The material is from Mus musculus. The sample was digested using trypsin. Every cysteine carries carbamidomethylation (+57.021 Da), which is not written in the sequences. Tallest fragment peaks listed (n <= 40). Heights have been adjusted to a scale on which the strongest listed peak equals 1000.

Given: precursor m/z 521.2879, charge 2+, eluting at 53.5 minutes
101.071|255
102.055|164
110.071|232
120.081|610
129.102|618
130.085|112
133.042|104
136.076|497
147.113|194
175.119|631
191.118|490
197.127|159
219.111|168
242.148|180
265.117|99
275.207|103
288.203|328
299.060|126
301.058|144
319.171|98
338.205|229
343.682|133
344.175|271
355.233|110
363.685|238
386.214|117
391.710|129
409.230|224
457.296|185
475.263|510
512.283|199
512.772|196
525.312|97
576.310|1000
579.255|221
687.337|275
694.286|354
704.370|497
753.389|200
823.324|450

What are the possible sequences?
[Gln->pyro-Glu]-QLLQTGKDR (confidence 99%)

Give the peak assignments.
101.071 (imm. Q), 175.119 (y1), 197.127 (a2), 338.205 (b3), 343.682 (y6-H2O++), 344.175 (y6-NH3++), 355.233 (internal LLQ), 409.230 (y7++), 475.263 (y4), 512.283 (parent-H2O++), 512.772 (parent-NH3++), 576.310 (y5), 687.337 (y6-NH3), 704.370 (y6)
Probable co-eluting peptide: AFEDEMSGR (2+), giving 219.111 (b2), 319.171 (y3), 579.255 (y5), 694.286 (y6), 823.324 (y7)